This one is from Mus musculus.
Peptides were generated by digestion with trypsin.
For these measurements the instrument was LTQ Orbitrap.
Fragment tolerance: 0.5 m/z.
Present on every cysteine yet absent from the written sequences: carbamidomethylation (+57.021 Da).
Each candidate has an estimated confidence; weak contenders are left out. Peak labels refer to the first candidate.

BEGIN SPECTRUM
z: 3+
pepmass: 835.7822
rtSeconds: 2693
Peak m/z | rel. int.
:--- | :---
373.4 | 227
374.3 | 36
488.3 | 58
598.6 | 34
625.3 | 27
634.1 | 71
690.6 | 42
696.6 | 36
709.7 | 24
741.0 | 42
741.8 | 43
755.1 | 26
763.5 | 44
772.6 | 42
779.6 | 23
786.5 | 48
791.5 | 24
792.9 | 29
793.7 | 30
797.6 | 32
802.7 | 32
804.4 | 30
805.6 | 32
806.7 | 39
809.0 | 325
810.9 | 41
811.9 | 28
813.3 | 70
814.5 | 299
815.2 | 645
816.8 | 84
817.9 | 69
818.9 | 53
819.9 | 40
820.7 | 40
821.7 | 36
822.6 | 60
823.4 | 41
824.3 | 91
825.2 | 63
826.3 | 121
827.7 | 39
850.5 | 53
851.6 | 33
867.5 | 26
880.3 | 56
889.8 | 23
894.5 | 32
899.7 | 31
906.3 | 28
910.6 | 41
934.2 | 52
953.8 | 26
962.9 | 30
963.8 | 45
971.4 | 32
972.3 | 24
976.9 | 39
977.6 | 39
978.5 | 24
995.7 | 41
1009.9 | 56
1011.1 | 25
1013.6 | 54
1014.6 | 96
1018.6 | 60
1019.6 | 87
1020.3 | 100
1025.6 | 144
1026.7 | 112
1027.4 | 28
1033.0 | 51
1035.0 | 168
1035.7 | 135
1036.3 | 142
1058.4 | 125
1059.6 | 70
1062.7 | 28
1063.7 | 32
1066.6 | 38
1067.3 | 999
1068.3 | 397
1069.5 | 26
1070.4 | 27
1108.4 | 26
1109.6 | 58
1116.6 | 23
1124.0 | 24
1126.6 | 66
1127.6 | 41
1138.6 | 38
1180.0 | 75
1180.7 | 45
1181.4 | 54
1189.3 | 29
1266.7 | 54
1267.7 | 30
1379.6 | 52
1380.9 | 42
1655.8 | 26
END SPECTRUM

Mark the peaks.
* 373.4 = y3
* 374.3 = y3 M+1
* 488.3 = y4
* 690.6 = b13(2+)
* 741.0 = y13(2+)
* 797.6 = b7
* 850.5 = y7
* 851.6 = y7 M+1
* 910.6 = b8
* 1018.6 = y18(2+)
* 1025.6 = b9
* 1026.7 = b9 M+1
* 1058.4 = b19-18(2+)
* 1067.3 = b19(2+)
* 1126.6 = y9
* 1127.6 = y9 M+1
* 1138.6 = b10
* 1266.7 = b12
* 1267.7 = b12 M+1

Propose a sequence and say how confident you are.
- SIRLPETIDLGALYLSM[Oxidation]KDPEK	near certain